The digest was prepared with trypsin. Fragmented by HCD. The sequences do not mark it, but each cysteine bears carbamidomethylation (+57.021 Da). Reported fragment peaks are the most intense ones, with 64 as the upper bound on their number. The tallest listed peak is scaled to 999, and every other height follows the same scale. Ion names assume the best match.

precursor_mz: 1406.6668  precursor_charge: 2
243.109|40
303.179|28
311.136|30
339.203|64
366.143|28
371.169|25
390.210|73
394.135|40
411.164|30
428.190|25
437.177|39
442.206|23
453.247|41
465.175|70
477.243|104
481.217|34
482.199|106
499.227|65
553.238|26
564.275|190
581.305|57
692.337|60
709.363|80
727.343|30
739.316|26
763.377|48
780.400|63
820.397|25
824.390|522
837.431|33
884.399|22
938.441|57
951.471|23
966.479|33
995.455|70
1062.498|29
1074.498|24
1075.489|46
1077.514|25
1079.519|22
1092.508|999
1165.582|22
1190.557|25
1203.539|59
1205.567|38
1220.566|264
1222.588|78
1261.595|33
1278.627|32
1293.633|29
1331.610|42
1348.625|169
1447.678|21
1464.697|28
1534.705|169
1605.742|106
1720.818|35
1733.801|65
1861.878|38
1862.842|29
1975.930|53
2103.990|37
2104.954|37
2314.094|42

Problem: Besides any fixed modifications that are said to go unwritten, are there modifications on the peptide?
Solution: Negative.

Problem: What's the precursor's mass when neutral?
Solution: It comes to 2811.319 Da, via (m/z − 1.00728) × 2.

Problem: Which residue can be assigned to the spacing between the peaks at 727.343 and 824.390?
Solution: Peak-to-peak difference 97.047; matches proline (P), residue mass 97.053.

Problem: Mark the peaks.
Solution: 303.179 y2 +QR, 390.210 y3 +S, 477.243 y4 +S, 564.275 y5 +S, 727.343 y6 +Y, 824.390 y7 +P, 938.441 y8 +N, 995.455 y9 +G, 1092.508 y10 +P, 1220.566 y11 +Q, 1348.625 y12 +Q, 1534.705 y13 +W, 1605.742 y14 +A, 1733.801 y15 +Q, 2314.094 y20, 428.190 b5, 499.227 b6 +A, 709.363 b8 +PI, 951.471 b10 +QN, 1079.519 b11 +Q, 1278.627 b13 +QA, 1464.697 b14 +W, 1720.818 b16 +QQ, 1074.498 y10-H2O, 1075.489 y10-NH3, 1203.539 y11-NH3, 1331.610 y12-NH3, 411.164 b5-NH3, 481.217 b6-H2O, 482.199 b6-NH3, 692.337 b8-NH3, 820.397 b9-NH3, 1062.498 b11-NH3, 1190.557 b12-NH3, 1261.595 b13-NH3, 1447.678 b14-NH3, 243.109 internal NQ, 339.203 internal PIQ, 371.169 internal QNQ, 442.206 internal NQQA, 453.247 internal PIQN, 581.305 internal PIQNQ

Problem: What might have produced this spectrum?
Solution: GNQGAAPIQNQQAWQQPGNPYSSSQR (99%)

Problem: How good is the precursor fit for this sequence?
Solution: The computed m/z is 1406.6609; the error is therefore +4.2 ppm.

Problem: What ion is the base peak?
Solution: The peak at m/z 1092.508 is assigned to y10, which represents the last 10 residues (PGNPYSSSQR), charge 1+.